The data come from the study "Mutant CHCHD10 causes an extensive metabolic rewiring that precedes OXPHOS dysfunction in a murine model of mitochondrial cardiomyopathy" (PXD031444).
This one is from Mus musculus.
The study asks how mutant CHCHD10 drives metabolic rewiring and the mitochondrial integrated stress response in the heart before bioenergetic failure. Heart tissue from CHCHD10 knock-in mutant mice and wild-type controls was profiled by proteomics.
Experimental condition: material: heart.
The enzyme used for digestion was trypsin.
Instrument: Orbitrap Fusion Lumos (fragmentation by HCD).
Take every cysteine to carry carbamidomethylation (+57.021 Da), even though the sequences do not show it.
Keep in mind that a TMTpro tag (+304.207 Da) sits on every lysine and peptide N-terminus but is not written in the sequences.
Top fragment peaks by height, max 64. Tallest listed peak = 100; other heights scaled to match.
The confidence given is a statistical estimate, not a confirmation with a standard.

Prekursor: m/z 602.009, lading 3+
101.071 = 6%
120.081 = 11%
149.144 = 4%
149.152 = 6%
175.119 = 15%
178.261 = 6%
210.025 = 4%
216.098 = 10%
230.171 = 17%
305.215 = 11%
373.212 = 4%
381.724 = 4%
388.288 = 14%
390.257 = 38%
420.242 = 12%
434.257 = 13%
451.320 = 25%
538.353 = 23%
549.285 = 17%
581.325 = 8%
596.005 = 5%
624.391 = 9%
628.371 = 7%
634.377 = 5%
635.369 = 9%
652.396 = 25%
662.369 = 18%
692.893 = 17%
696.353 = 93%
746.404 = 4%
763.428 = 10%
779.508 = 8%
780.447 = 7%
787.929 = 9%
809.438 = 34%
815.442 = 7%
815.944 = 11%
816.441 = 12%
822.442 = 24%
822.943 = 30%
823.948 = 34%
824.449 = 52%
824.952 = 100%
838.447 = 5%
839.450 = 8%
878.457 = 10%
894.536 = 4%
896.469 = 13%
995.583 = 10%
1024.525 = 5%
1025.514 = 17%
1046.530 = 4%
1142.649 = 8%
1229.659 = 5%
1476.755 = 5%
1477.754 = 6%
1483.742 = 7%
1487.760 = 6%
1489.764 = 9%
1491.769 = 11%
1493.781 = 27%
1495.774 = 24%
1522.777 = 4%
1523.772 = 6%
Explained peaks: imm F at 120.081 | y1+ at 175.119 | cleaved tag at 305.215 | y4++ at 390.257 | b1+ at 420.242 | b2+ at 549.285 | prec-H2O+++ at 596.005 | y8++ at 628.371 | a3+ at 634.377 | b3+ at 662.369 | y9++ at 692.893 | y4+ at 779.508 | b4+ at 809.438 | y5+ at 894.536 | y6+ at 995.583 | b6+ at 1025.514 | y7+ at 1142.649
Peptide matches:
#1 DELFTDTKAR [near certain, 99%]
Intensity explained: 25%
Backbone bonds with an ion: 7 of 9
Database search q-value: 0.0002
Protein: Carnitine O-palmitoyltransferase 2, mitochondrial (Cpt2, P52825)
Location: 232-241
Precursor neutral mass: 1803.005 Da
Likely also present: EFDISQQNSK (3+), giving y1+ at 451.320 | y2+ at 538.353 | b2+ at 581.325 | y3+ at 652.396 | b3+ at 696.353 | b5+ at 896.469 | b6+ at 1024.525